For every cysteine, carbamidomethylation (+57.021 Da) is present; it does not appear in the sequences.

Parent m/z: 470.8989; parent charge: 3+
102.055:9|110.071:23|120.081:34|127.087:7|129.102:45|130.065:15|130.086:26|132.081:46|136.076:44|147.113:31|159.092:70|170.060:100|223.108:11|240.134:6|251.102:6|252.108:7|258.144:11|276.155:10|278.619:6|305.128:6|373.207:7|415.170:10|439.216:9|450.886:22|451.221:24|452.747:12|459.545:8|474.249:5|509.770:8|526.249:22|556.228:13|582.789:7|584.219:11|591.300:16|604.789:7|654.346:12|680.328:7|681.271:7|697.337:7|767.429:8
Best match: [Carbamyl]-WYNHIKSYEK, probability 99%
Modified residues: carbamylation on the N-terminus; Calculated monoisotopic mass: 1409.6728 Da; Precursor mass error: +1.5 ppm; Taxon: Homo sapiens; Observed mass: 1409.675 Da
Explained peaks: imm W at 159.092, y1-H2O at 129.102, imm Y at 136.076, y1 at 147.113, y1-NH3 at 130.086, imm H at 110.071, y4 at 526.249, y9(2+) at 591.300, y5 at 654.346, y7(2+) at 452.747, int. SY-CO at 223.108, y2-H2O at 258.144, y2 at 276.155, int. YNH at 415.170, y3 at 439.216, imm E at 102.055, y8(2+) at 509.770, y6 at 767.429, y9-NH3(2+) at 582.789, int. NH at 252.108, int. SY at 251.102

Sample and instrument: The specimen is from Homo sapiens. Recorded for this sample: strain: LoVo. The digesting enzyme was trypsin. Frag. method: HCD.